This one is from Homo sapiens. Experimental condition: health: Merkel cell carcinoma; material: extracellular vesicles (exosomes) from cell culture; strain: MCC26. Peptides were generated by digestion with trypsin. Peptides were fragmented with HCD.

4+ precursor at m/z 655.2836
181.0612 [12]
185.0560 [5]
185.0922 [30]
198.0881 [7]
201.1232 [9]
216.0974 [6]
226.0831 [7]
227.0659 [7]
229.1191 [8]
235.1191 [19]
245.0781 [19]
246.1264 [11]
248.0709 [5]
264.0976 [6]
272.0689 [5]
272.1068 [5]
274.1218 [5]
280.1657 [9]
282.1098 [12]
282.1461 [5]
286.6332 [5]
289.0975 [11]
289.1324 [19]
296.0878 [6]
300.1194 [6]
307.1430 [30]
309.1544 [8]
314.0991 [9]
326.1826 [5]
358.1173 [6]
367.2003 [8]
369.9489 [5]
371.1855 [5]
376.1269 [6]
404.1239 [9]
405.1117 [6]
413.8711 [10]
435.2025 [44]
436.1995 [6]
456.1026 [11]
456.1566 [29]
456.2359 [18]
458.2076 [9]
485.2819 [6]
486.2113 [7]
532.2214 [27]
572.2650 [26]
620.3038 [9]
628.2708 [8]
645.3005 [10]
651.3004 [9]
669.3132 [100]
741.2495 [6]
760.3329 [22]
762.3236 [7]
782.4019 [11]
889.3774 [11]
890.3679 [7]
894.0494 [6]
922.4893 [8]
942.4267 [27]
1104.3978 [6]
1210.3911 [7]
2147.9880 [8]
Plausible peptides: {"KC[+57.0215]QDIDEC[+57.0215]SQDPSLC[+57.0215]LPHGAC[+57.0215]K": 0.99}
Modifications: carbamidomethylation on C2, carbamidomethylation on C8, carbamidomethylation on C15 and carbamidomethylation on C21; Elemental formula: C104H168N32O39S4; Monoisotopic mass: 2617.1029 Da; Precursor mass error: +0.9 ppm; Share of listed intensity explained: 70%; Cleavages seen: 12 of 21; Source protein: Latent-transforming growth factor beta-binding protein 3 (LTBP3, Q9NS15); Position in protein: 863-884; Precursor neutral mass: 2617.105 Da
What each peak is: 669.3132 -> y6, 435.2025 -> y4, 307.1430 -> y2, 185.0922 -> PS internal, 532.2214 -> b4, 942.4267 -> y8, 572.2650 -> y5, 760.3329 -> b6, 289.1324 -> b2, 235.1191 -> PH internal, 245.0781 -> DE internal, 282.1098 -> DPS-H2O internal, 289.0975 -> C[+57.0215]Q internal, 246.1264 -> LC[+57.0215]-CO internal, 889.3774 -> b7, 782.4019 -> y7, 645.3005 -> b5, 413.8711 -> y11^3, 620.3038 -> y11^2, 404.1239 -> C[+57.0215]QD internal, 458.2076 -> PSLC[+57.0215] internal, 201.1232 -> SL internal, 628.2708 -> b5-NH3, 229.1191 -> DI internal, 227.0659 -> DE-H2O internal, 198.0881 -> SQ-H2O internal, 300.1194 -> DPS internal, 376.1269 -> C[+57.0215]SQ internal, 216.0974 -> SQ internal, 358.1173 -> C[+57.0215]SQ-H2O internal, 286.6332 -> y5^2, 248.0709 -> C[+57.0215]S internal, 274.1218 -> LC[+57.0215] internal, 272.1068 -> b2-NH3